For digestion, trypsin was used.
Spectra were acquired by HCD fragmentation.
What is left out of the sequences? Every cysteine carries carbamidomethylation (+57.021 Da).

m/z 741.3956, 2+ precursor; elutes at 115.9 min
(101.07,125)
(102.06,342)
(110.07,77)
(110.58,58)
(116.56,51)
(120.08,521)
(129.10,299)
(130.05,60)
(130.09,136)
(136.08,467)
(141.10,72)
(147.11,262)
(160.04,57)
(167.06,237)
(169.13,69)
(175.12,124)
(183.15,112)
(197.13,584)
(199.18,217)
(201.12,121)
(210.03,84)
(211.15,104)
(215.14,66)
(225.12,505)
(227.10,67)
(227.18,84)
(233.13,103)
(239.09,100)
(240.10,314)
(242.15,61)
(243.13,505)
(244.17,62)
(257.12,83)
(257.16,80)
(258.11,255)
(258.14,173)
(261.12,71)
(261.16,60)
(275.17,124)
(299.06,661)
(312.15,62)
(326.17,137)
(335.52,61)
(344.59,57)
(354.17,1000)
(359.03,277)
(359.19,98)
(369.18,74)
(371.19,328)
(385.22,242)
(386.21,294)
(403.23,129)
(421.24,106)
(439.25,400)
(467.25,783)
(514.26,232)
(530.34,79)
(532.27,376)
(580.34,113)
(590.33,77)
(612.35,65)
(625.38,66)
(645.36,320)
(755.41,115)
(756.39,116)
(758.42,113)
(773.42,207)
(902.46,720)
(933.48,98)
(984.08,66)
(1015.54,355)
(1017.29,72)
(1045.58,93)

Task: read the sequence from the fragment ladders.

Neutral precursor mass: 1480.777 Da, from m/z 741.3956 at charge 2+.

y series, C-terminal end first, starting from the mass of water plus a proton (19.018):
y1 147.11: +128.09 = K
y2 275.17: +128.06 = Q
y3 403.23: +128.06 = Q
y4 532.27: +129.04 = E
y5 645.36: +113.09 = L/I
y6 773.42: +128.06 = Q
y7 902.46: +129.04 = E
y8 1015.54: +113.08 = L/I
Interval from the last y ion to the full peptide (MH+): 466.24 = residues left unassigned

Starting from a proton (1.007), the b series reads from the N-terminus:
b 225.12: +224.11 = residues left unassigned
b 354.17: +129.05 = E
b 467.25: +113.08 = L/I
b 580.34: +113.09 = L/I

These singly charged ions give only part of the sequence: [224.11 Da]ELLEQLEQQK. Mass does not tell L from I, so L stands for either.

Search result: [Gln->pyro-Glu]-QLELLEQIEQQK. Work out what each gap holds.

224.11 = [Gln->pyro-Glu]-QL (calculated 224.116)
Peptide mass: 1480.777 Da (calculated).

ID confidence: confident, 99%
Assigned peaks:
y1+ 147.11
y2+ 275.17
y3+ 403.23
y4+ 532.27
y5+ 645.36
y6+ 773.42
y7+ 902.46
y8+ 1015.54
b2+ 225.12
b3+ 354.17
b4+ 467.25
b5+ 580.34
y1-H2O+ 129.10
y1-NH3+ 130.09
y2-H2O+ 257.16
y2-NH3+ 258.14
y3-H2O+ 385.22
y3-NH3+ 386.21
y4-H2O+ 514.26
y6-H2O+ 755.41
y6-NH3+ 756.39
b8-NH3+ 933.48
a2+ 197.13
a3+ 326.17
a4+ 439.25
int(LL-CO) 199.18
int(LE-CO) 215.14
int(LL) 227.18
int(EQ-H2O) 240.10
int(QI) 242.15
int(LE) 243.13
int(QQ) 257.12
int(EQ) 258.11
int(LEQ) 371.19
imm Q 101.07
imm E 102.06